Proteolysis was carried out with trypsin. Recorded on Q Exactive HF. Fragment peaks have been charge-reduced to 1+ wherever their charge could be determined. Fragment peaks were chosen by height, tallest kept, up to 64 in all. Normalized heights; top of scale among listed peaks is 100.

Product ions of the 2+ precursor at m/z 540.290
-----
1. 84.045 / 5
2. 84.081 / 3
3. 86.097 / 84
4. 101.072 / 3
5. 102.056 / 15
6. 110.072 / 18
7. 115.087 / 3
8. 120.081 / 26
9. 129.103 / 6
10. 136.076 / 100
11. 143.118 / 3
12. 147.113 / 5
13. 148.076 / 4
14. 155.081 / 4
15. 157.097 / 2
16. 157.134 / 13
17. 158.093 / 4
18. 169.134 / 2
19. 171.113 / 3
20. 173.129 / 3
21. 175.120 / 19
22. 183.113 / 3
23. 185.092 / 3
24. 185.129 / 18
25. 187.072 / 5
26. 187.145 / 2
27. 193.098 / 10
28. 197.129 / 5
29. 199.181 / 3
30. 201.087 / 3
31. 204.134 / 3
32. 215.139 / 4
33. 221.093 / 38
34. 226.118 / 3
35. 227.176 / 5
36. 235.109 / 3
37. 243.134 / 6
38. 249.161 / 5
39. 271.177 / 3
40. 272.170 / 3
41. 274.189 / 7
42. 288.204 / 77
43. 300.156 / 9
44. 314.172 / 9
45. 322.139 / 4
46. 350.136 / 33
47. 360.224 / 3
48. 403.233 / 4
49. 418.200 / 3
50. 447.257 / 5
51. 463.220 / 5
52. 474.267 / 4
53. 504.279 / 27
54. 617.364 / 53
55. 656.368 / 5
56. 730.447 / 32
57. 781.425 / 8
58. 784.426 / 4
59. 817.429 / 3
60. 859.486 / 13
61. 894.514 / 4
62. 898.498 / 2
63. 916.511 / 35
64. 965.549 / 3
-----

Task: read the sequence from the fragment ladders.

Precursor: m/z 540.290; charge: 2+; neutral mass: 1078.565 Da.

y series, C-terminal residue first, counted from water plus a proton (19.018):
y1 175.120: +156.102 = R
y2 288.204: +113.084 = L/I
y3 403.233: +115.029 = D
y4 504.279: +101.046 = T
y5 617.364: +113.085 = L/I
y6 730.447: +113.083 = L/I
y7 859.486: +129.039 = E
y8 916.511: +57.025 = G
From: last y ion; to: whole peptide (MH+); difference: 163.06 = Y

The b ions, taken from the N-terminus, build up from a proton (1.007):
b2 221.093: +220.086 = a mass that would fit G + Y
b3 350.136: +129.043 = E
b4 463.220: +113.084 = L/I

The match is the peptide YGELITDLR. Its calculated mass is 1078.566 Da. The steps do not tell L from I, so the letters chosen there are not shown by the ladders.

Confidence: very strong, 99%
Assignments:
136.08: imm Y
86.10: imm L/I
288.20: y2
617.36: y5
221.09: b2
916.51: y8
350.14: b3
730.45: y6
504.28: y4
175.12: y1
102.06: imm E
859.49: y7
193.10: a2
300.16: GEL internal
243.13: EL internal
463.22: b4
227.18: LI internal
84.05: imm E-H2O
197.13: IT-H2O internal
187.07: GE internal
403.23: y3
215.14: IT internal
322.14: a3
158.09: y1-NH3
199.18: LI-CO internal
271.18: y2-NH3
898.50: y8-H2O
187.15: IT-CO internal